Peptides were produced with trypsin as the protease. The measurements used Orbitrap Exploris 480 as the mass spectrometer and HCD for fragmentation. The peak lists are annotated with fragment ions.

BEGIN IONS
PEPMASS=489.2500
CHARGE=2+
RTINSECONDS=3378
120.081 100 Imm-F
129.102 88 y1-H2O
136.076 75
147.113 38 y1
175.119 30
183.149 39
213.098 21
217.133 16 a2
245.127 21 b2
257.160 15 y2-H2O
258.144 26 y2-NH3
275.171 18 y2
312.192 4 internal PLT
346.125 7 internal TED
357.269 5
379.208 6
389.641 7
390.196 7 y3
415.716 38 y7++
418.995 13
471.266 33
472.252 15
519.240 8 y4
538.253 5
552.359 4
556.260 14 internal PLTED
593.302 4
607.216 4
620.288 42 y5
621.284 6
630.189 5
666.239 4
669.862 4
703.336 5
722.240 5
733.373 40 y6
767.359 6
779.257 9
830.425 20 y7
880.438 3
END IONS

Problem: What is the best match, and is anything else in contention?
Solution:
1) FPLTEDQK (confidence 0.99)

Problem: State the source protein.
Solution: Bifunctional 3'-5' exonuclease/ATP-dependent helicase WRN (WRN, Q14191), residues 203 to 210.

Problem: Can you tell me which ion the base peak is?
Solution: Peak at m/z 120.081, assigned Imm-F: the immonium ion of phenylalanine.

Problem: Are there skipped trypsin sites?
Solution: No missed cleavages.

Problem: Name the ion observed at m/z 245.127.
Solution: m/z 245.127 = b2; the first 2 residues (FP), charge 1+.